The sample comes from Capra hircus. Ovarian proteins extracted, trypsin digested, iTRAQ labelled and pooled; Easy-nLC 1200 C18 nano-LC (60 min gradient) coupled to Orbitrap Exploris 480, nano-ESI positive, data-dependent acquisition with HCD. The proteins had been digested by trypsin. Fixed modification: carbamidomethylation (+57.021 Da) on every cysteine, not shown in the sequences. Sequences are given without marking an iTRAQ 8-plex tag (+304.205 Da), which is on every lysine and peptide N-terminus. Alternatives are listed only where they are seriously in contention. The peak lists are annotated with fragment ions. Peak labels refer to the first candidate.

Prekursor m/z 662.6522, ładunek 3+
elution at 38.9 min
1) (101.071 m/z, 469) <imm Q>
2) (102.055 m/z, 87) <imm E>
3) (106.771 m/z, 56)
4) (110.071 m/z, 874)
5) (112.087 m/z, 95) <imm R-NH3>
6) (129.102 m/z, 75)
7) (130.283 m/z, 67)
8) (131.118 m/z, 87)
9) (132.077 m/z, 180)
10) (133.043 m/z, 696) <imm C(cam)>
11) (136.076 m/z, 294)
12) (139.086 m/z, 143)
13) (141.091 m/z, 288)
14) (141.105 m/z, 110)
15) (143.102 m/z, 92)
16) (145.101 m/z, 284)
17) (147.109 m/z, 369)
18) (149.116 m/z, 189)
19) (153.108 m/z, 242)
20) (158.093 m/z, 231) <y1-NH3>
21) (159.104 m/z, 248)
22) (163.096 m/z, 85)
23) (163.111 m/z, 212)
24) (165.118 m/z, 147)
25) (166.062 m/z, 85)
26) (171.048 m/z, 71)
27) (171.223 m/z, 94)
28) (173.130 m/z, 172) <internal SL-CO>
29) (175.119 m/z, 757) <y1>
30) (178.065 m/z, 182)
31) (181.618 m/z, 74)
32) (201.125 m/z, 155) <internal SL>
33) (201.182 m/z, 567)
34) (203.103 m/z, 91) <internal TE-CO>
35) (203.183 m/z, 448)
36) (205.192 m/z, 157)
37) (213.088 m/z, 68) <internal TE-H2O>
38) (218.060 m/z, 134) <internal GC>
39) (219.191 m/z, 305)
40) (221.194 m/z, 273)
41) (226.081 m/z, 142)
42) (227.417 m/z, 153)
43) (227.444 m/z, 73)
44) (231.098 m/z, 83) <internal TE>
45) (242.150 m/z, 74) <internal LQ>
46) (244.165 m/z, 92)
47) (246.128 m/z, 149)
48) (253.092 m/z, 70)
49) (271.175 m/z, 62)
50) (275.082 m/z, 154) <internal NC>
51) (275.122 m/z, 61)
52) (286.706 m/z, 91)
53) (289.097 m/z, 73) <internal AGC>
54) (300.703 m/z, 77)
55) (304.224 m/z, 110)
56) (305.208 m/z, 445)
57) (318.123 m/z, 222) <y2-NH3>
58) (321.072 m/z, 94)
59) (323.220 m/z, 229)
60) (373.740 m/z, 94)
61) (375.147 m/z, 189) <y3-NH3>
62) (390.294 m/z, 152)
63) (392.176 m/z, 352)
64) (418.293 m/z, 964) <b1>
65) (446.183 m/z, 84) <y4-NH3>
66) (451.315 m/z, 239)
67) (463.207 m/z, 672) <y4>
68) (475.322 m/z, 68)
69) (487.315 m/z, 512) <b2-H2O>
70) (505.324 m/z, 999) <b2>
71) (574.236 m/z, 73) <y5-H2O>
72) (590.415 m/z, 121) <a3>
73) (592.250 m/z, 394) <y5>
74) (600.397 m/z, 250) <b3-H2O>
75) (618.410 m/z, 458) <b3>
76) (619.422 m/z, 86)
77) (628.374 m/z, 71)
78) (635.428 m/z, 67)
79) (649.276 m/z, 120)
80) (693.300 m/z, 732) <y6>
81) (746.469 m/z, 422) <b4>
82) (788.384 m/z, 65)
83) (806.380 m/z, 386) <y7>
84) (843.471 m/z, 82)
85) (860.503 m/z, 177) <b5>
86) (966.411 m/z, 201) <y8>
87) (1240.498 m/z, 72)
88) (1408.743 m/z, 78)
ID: LSLQNCCLTEAGCR (confident)
Monoisotopic mass: 1984.9436 Da; Share of listed intensity explained: 51%; Bond coverage: 11 of 13; Precursor neutral mass: 1984.935 Da; Residues whose order the peaks leave open: A11-C13